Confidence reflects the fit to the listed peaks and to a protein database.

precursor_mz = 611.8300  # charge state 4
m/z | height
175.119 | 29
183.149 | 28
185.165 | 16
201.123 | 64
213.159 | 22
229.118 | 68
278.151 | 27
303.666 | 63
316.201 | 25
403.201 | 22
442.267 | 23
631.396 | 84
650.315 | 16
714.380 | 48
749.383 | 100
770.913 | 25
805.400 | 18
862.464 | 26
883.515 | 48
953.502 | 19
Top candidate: GVGPNKDHVLLDLSHIGAETIMK (confidence 90%)
Formula: C107H178N30O33S
Monoisotopic mass: 2443.2893 Da
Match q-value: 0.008
Order not shown by the fragments: G1-H8, L11-H15, G17-I21, M22-K23
Fragment annotation:
278.15: y2
403.20: b8²⁺
650.32: b7-H2O
714.38: y13²⁺
749.38: y7
770.91: y14²⁺
805.40: b8
862.46: y8

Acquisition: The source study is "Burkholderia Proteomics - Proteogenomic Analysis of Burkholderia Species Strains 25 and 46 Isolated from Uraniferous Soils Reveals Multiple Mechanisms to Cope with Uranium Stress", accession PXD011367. The sample originates from Burkholderia sp. H5.7(2011). Sample conditions: strain: SRS-46; genome: SAMN08567954; material: cells; treatment: uranyl nitrate; dose: 1000 µM uranium; time: 1 day; medium: 4 M medium with 0.04% yeast extract. Cleavage enzyme: trypsin. The experiment used Q Exactive as its mass spectrometer.